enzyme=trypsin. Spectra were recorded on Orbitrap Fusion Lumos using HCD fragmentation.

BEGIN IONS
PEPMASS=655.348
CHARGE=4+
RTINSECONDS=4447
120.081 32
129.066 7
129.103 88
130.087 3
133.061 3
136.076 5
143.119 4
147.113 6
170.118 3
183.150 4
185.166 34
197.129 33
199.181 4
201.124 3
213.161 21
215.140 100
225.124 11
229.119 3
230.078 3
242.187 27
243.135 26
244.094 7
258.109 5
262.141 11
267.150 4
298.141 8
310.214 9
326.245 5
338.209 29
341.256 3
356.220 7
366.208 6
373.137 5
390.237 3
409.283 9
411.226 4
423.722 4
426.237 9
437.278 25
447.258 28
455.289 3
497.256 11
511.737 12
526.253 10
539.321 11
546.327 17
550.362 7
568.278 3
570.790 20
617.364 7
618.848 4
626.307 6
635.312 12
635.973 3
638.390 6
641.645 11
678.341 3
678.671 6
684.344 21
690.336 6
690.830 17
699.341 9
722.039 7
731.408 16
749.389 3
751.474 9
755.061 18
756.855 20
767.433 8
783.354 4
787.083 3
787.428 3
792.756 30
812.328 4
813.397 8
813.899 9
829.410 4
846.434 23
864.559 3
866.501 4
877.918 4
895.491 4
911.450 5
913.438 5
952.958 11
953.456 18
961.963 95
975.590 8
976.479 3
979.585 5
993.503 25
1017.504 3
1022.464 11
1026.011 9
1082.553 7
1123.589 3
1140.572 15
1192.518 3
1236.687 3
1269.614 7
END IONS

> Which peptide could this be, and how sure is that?
EIIVLKPAELDQEFFDNAVGKDK - near certain

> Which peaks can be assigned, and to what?
120.081 (imm F); 129.103 (y1-H2O); 130.087 (y1-NH3); 147.113 (y1); 185.166 (int. IV-CO); 201.124 (int. LD-CO); 213.161 (int. IV); 215.140 (a2); 225.124 (b2-H2O); 229.119 (int. LD); 230.078 (int. DN); 242.187 (int. LK); 243.135 (b2); 244.094 (int. DQ); 258.109 (int. QE); 262.141 (y2); 298.141 (int. PAE); 326.245 (int. IIV); 338.209 (b3-H2O); 341.256 (int. VLK); 356.220 (b3); 366.208 (y7++); 373.137 (int. DQE); 390.237 (y3); 411.226 (int. PAEL); 423.722 (y8++); 426.237 (int. KPAE); 437.278 (b4-H2O); 447.258 (y4); 455.289 (b4); 497.256 (y9++); 526.253 (int. PAELD); 546.327 (y5); 550.362 (b5-H2O); 570.790 (y10++); 617.364 (y6); 626.307 (y11-H2O++); 635.312 (y11++); 641.645 (y17+++); 684.344 (y18+++); 690.336 (y12-H2O++); 690.830 (y12-NH3++); 699.341 (y12++); 722.039 (y19+++); 731.408 (y7); 755.061 (y20+++); 756.855 (y13++); 792.756 (y21+++); 813.397 (y14++); 813.899 (y14++ M+1); 829.410 (y8-NH3); 846.434 (y8); 864.559 (b8); 877.918 (y15++); 913.438 (y16++); 952.958 (y17-H2O++); 953.456 (y17-NH3++); 961.963 (y17++); 975.590 (b9-H2O); 976.479 (y9-NH3); 993.503 (y9); 1017.504 (y18-NH3++); 1026.011 (y18++); 1082.553 (y19++); 1140.572 (y10); 1269.614 (y11)

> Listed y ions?
y1, y2, y3, y4, y5, y6, y7, y8, y9, y10, y11, y12, y13, y14, y15, y16, y17, y18, y19, y20 and y21.